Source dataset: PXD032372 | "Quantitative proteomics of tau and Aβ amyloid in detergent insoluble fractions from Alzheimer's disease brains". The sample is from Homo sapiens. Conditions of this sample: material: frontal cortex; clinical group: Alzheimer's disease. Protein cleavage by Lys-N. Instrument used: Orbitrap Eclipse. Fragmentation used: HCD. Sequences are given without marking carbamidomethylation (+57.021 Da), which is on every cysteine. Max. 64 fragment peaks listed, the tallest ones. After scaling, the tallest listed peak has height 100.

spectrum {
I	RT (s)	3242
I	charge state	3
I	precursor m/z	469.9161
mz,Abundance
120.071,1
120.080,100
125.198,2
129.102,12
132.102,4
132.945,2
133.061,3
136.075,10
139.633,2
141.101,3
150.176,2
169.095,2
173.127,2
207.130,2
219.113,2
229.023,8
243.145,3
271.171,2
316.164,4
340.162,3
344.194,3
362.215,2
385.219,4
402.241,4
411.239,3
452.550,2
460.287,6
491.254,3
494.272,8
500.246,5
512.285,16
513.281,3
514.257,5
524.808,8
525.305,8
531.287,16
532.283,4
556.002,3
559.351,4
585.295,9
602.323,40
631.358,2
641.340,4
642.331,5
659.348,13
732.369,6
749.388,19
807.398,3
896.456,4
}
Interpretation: KNTPAFFAERLN
Estimated probability: 99%
Formula: C64H98N18O18 | Precursor mass error: -3.0 ppm | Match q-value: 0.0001 | Source protein: Annexin A11 (ANXA11, P50995) | Neutral mass: 1406.726 Da | Residues the ladder does not order: K1-N2, P4-A5, R10-L11
Peaks accounted for: 133.061 = y1 | 402.241 = y3 | 531.287 = y4 | 602.323 = y5 | 749.388 = y6 | 896.456 = y7 | 243.145 = b2 | 344.194 = b3 | 512.285 = b5 | 659.348 = b6 | 385.219 = y3-NH3 | 513.281 = y4-H2O | 514.257 = y4-NH3 | 585.295 = y5-NH3 | 732.369 = y6-NH3 | 494.272 = b5-H2O | 641.340 = b6-H2O | 642.331 = b6-NH3 | 631.358 = a6 | 141.101 = internal-PA-CO | 169.095 = internal-PA | 219.113 = internal-AF | 316.164 = internal-PAF | 120.080 = imm. F